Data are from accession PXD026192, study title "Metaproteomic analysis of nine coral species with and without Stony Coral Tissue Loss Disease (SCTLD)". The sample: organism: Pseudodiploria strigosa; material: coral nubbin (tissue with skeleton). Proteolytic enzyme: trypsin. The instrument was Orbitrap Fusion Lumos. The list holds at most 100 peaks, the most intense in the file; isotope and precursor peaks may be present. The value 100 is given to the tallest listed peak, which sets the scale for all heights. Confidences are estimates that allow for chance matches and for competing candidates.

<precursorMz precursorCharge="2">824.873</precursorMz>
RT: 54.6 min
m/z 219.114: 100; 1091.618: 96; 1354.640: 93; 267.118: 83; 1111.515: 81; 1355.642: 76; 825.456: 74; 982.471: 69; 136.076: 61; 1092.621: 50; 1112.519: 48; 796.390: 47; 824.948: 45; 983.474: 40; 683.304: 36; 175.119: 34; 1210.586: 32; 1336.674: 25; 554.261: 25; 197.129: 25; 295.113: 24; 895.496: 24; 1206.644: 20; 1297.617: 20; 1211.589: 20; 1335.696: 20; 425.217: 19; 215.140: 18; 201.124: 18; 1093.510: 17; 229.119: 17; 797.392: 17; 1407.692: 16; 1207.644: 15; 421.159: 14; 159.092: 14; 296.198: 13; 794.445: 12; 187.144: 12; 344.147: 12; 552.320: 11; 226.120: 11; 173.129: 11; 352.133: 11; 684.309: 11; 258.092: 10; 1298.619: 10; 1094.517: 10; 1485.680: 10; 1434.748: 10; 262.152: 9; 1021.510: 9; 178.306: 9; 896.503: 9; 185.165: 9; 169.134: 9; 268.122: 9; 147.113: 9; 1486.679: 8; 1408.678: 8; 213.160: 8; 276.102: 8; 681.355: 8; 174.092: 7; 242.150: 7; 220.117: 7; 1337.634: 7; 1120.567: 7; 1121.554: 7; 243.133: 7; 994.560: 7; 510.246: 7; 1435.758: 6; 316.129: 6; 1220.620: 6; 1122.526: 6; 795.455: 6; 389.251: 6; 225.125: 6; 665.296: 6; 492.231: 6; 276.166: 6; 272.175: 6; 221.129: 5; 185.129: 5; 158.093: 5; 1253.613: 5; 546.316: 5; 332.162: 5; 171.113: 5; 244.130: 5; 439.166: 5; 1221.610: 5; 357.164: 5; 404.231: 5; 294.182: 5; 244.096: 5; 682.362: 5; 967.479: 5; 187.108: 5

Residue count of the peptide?
It contains 13 residues.

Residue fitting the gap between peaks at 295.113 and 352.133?
Delta = 57.020; match: glycine (G) (residue mass 57.021).

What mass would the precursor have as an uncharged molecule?
First m/z − 1.00728, then × 2: 1647.731 Da.

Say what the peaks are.
136.076 imm. Y, 158.093 y1-NH3, 159.092 imm. W, 175.119 y1, 187.108 int. SV, 201.124 int. VE-CO, 215.140 int. IE-CO, 225.125 int. IE-H2O, 226.120 int. GSV-H2O, 229.119 int. VE, 243.133 int. IE, 244.130 int. GSV, 258.092 int. MGS-H2O, 262.152 y2, 267.118 a2, 268.122 a2 M+1, 276.102 int. MGS, 295.113 b2, 352.133 b3, 421.159 b4-H2O, 425.217 y3, 439.166 b4, 554.261 y4, 665.296 y5-H2O, 683.304 y5, 684.309 y5 M+1, 796.390 y6, 797.392 y6 M+1, 982.471 y7, 983.474 y7 M+1, 1093.510 y8-H2O, 1094.517 y8-H2O M+1, 1111.515 y8, 1112.519 y8 M+1, 1210.586 y9, 1211.589 y9 M+1, 1297.617 y10, 1298.619 y10 M+1, 1354.640 y11, 1355.642 y11 M+1, 1485.680 y12, 1486.679 y12 M+1

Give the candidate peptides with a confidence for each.
YMGSVEWIEEYSR
ID confidence: high, 99%

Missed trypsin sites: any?
No.